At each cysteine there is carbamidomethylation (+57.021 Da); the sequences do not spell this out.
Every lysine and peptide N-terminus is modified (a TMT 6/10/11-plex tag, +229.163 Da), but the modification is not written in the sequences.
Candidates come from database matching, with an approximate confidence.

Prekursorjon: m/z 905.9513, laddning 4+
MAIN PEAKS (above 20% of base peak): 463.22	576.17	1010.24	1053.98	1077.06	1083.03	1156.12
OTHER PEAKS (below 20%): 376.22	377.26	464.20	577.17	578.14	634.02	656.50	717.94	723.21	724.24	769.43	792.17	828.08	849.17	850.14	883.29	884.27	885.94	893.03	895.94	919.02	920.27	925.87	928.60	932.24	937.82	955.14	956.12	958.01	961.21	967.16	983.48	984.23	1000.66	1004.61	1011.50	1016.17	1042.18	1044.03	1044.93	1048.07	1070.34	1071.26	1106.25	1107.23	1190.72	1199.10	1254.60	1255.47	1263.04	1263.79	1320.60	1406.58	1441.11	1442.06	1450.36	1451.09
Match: TLGYQYDPEQLDLAENMVSQNDGSFISK
P(correct): 90%
Not ruled out: none in contention
PTMs: only the fixed ones; Bonds covered: 12 of 27; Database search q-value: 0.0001; From protein: Nectin-1 (Nectin1, Q9JKF6); Observed mass: 3619.776 Da
Annotated peaks:
mz,ion
463.22,y2
576.17,y3
1106.25,b17^2+
376.22,y1
464.20,y2 isotope
656.50,y10^2+
769.43,b11^2+
577.17,y3 isotope
723.21,y4
1070.34,b7
893.03,y14^2+
983.48,b15^2+
724.24,y4 isotope
377.26,y1 isotope
1263.04,b20^2+
1199.10,b19^2+

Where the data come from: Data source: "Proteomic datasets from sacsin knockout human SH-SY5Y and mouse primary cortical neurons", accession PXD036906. The biological source of the sample is Mus musculus. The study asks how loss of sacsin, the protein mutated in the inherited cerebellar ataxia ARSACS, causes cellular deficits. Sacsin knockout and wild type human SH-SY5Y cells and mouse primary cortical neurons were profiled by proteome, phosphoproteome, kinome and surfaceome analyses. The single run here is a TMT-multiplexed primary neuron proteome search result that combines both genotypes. Cleavage enzyme: trypsin. The fragments were produced by CID. Fragments were measured at unit resolution, so match them within 0.5 m/z.